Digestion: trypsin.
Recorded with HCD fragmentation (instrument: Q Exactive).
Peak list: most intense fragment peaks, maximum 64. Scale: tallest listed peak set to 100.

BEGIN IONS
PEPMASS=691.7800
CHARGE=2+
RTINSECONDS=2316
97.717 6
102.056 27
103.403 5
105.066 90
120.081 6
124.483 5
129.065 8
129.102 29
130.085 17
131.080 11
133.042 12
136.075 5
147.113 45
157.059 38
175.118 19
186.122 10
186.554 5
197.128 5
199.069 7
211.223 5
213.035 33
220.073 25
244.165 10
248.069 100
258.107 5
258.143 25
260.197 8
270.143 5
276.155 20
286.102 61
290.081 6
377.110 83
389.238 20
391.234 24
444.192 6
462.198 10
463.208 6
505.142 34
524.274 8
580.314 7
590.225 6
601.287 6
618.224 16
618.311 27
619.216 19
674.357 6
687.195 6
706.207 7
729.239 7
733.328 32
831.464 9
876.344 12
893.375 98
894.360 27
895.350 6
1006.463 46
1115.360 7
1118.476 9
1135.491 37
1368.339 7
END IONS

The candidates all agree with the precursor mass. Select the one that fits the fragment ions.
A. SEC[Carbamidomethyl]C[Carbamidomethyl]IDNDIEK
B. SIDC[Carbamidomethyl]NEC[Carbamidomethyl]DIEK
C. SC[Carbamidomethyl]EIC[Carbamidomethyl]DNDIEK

C = SC[Carbamidomethyl]EIC[Carbamidomethyl]DNDIEK. Matched ions (b and y): 7 for A, 4 for B and 10 for C.

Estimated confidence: 0.99
Fragment ions:
| m/z | ion |
|---|---|
| 147.113 | y1 +K |
| 276.155 | y2 +E |
| 389.238 | y3 +I |
| 618.311 | y5 +ND |
| 733.328 | y6 +D |
| 893.375 | y7 +C[Carbamidomethyl] |
| 1006.463 | y8 +I |
| 1135.491 | y9 +E |
| 248.069 | b2 +SC[Carbamidomethyl] |
| 377.110 | b3 +E |
| 129.102 | y1-H2O |
| 130.085 | y1-NH3 |
| 258.143 | y2-H2O |
| 601.287 | y5-NH3 |
| 876.344 | y7-NH3 |
| 1118.476 | y9-NH3 |
| 220.073 | a2 |
| 290.081 | int C[Carbamidomethyl]E |
| 102.056 | imm(E) |
| 133.042 | imm(C(cam)) |